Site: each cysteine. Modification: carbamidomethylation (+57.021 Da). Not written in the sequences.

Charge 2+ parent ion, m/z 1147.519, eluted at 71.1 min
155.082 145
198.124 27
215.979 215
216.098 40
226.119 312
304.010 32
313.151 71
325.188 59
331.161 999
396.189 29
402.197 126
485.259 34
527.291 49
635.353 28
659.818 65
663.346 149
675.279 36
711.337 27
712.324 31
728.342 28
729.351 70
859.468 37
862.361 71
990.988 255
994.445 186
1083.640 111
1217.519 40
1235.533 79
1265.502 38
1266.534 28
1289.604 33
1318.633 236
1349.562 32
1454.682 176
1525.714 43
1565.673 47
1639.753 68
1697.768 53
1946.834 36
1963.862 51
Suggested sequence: ALQSGSANPGSFTAWDSGSAAPGAS
Reliability: 60%
Other candidates: another sequence or form - 40%
Neutral mass: 2293.023 Da
Assigned peaks: y4 at 331.161 | y5 at 402.197 | y17 at 1565.673 | b8 at 729.351 | b14 at 1289.604 | b21 at 1963.862 | y3-H2O at 216.098 | y4-H2O at 313.151 | b8-H2O at 711.337 | b8-NH3 at 712.324 | b21-NH3 at 1946.834 | internal APG at 226.119

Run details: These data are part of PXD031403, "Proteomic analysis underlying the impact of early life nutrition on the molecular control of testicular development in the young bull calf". Organism(s): Bos taurus. The digesting enzyme was trypsin. Acquired on Q Exactive with HCD.